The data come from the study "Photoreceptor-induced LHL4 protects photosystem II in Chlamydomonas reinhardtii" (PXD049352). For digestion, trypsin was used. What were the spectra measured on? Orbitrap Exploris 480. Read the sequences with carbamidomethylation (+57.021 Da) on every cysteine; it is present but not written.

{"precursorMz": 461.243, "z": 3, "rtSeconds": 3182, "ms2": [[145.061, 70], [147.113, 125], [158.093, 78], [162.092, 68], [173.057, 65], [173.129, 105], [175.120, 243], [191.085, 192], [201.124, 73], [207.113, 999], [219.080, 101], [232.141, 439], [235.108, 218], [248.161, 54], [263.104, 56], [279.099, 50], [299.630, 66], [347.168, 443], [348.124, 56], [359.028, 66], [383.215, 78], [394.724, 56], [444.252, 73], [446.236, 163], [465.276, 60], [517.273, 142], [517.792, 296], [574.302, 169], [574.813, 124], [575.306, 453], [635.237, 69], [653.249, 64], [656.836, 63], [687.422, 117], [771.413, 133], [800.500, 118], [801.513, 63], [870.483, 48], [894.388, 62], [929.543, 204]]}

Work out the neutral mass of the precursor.
That works out to 1380.707 Da: (m/z − 1.00728) × 3.

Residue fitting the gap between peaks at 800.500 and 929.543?
They sit 129.043 apart, and that matches glutamate (E) (residue mass 129.043).

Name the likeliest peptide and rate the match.
SFSMELSRPVTK - secure, 99%

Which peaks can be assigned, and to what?
147.11 [y1+]; 248.16 [y2+]; 687.42 [y6+]; 800.50 [y7+]; 929.54 [y8+]; 465.28 [y8++]; 235.11 [b2+]; 207.11 [a2+]; 348.12 [internal SME]

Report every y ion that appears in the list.
y1, y2, y6, y7 and y8.

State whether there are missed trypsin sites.
No site was missed.

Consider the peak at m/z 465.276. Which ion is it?
What appears at m/z 465.276 is y8++, namely the last 8 residues (ELSRPVTK), charge 2+.

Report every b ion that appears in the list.
b2.